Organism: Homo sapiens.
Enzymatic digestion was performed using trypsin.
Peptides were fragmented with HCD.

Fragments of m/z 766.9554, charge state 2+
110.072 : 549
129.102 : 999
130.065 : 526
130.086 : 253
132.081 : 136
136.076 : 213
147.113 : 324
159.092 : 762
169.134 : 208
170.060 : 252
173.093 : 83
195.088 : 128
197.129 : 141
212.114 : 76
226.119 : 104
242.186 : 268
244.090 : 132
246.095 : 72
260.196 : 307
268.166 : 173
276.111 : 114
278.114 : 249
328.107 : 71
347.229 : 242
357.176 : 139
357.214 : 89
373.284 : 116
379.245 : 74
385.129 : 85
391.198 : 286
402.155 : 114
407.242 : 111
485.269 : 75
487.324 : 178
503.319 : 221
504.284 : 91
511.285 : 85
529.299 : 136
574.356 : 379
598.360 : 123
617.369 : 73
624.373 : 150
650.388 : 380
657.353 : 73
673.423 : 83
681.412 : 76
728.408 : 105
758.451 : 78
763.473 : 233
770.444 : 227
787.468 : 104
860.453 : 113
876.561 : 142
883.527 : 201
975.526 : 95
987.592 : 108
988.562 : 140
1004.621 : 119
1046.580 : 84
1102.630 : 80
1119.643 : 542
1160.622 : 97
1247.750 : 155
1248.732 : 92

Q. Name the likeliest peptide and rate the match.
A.
1) ATLKDQLIYNLLK | 99%

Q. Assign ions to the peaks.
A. 129.10 y1-H2O | 130.09 y1-NH3 | 136.08 Imm-Y | 147.11 y1 | 173.09 b2 | 242.19 y2-H2O | 260.20 y2 | 268.17 b3-H2O | 357.18 int(DQL) | 357.21 int(LKD) | 373.28 y3 | 391.20 int(IYN) | 487.32 y4 | 504.28 int(LIYN) | 511.29 b5-H2O | 529.30 b5 | 624.37 y10++ | 650.39 y5 | 657.35 b6 | 758.45 p-NH3++ | 763.47 y6 | 770.44 b7 | 876.56 y7 | 883.53 b8 | 987.59 y8-NH3 | 1004.62 y8 | 1046.58 b9 | 1102.63 y9-NH3 | 1119.64 y9 | 1160.62 b10 | 1247.75 y10

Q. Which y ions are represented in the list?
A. y1, y2, y3, y4, y5, y6, y7, y8, y9 and y10.

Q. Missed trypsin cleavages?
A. The number of missed sites is 1: after K4.